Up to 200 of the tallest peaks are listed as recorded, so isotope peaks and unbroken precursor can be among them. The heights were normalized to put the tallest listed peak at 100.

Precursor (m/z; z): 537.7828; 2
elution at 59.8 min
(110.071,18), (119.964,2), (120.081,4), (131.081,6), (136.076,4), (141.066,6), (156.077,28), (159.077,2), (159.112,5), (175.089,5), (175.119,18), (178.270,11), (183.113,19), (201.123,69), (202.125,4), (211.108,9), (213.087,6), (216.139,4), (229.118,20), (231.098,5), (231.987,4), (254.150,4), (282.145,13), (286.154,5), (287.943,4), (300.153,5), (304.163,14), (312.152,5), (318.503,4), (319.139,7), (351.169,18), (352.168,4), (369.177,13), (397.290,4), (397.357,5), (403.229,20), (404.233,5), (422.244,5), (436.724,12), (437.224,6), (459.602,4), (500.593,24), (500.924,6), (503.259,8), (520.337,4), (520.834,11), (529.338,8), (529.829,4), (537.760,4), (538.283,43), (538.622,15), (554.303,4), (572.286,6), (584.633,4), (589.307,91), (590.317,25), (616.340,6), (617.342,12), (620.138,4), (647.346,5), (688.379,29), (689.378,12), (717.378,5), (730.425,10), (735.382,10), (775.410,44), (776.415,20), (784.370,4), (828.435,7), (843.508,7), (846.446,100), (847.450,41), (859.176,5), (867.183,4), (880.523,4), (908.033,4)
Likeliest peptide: EVASVWVER (prob. 0.99)
Modified residues: none
Molecular formula: C48H75N13O15
Calculated monoisotopic mass: 1073.5506 Da
Organism: Homo sapiens
Neutral mass: 1073.551 Da
Order not shown by the fragments: E1-V2
Peak annotations:
y1+: 175.119
y2+: 304.163
y3+: 403.229
y4+: 589.307
y5+: 688.379
y6+: 775.410
y7+: 846.446
b2+: 229.118
b3+: 300.153
y2-H2O+: 286.154
y4-NH3+: 572.286
y7-H2O+: 828.435
b2-H2O+: 211.108
b3-H2O+: 282.145
b4-H2O+: 369.177
a2+: 201.123
internal AS-CO: 131.081
internal AS-H2O: 141.066
internal AS: 159.077
a2+ isotope: 202.125
y3+ isotope: 404.233
y5+ isotope: 689.378
y6+ isotope: 776.415
y7+ isotope: 847.450

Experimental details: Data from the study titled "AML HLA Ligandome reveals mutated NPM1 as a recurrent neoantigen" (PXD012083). The sample was taken from Homo sapiens. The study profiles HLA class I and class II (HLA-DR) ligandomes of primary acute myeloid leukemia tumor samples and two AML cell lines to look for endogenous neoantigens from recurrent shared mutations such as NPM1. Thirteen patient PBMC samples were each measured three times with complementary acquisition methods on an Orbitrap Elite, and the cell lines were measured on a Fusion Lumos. Conditions of this sample: clinical group: acute myeloid leukemia; extract: HLA-bound peptides (immunoprecipitation). Keep in mind that nobody digested this sample with a protease before measuring it. The technique used to fragment the peptides was HCD.